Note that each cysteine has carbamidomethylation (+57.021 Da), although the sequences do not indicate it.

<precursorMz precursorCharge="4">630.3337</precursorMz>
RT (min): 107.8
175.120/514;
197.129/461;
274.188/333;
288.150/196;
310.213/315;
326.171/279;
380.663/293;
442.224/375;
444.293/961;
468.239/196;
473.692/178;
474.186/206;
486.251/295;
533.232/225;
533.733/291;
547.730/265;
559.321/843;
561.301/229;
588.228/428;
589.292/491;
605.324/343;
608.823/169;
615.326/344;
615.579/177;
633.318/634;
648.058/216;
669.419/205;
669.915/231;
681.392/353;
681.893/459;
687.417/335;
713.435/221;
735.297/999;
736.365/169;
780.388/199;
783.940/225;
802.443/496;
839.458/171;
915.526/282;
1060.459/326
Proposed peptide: no reliable match
Neutral mass: 2517.306 Da

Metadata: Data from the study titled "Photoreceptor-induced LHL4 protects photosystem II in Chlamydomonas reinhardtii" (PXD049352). The sample analysed here came from Chlamydomonas reinhardtii. The protease here was trypsin. The measurements were made on Orbitrap Exploris 480.